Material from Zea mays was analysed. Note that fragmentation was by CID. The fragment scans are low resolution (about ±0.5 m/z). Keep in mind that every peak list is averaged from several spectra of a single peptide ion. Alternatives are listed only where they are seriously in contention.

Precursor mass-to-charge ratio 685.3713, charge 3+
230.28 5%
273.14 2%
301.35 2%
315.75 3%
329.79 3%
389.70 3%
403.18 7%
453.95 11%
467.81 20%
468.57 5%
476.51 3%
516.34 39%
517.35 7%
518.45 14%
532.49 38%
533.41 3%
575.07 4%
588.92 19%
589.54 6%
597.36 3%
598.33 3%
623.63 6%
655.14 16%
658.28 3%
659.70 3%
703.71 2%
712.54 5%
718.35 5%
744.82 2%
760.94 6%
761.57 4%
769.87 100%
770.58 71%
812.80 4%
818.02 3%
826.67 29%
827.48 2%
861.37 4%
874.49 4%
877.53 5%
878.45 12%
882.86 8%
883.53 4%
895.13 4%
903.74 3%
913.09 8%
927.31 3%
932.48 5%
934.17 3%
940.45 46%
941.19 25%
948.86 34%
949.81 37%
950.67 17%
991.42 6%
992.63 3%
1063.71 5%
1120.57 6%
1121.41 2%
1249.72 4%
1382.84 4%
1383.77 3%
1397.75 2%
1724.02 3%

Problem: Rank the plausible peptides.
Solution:
  (tmt)-AK(tmt)FEELC(cam)SDLIDR (near certain, 99%)

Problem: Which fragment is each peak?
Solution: 301.35 is b1 | 329.79 is b2 2+ | 403.18 is y3 | 467.81 is b4 2+ | 516.34 is y4 | 517.35 is y4 isotope | 532.49 is b5 2+ | 588.92 is b6 2+ | 712.54 is b8 2+ | 718.35 is y6 | 760.94 is b9-H2O 2+ | 769.87 is b9 2+ | 826.67 is b10 2+ | 861.37 is y7-NH3 | 877.53 is y12 2+ | 878.45 is y7 | 940.45 is b12 2+ | 991.42 is y8 | 1063.71 is b5 | 1120.57 is y9 | 1121.41 is y9 isotope | 1249.72 is y10

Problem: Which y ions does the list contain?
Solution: y3, y4, y6, y7, y8, y9, y10 and y12.

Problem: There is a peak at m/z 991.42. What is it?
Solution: m/z: 991.42 | Ion: y8 | Description: the last 8 residues (LCSDLIDR), charge 1+

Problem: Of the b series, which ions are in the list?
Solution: b1, b2, b4, b5, b6, b8, b9, b10 and b12.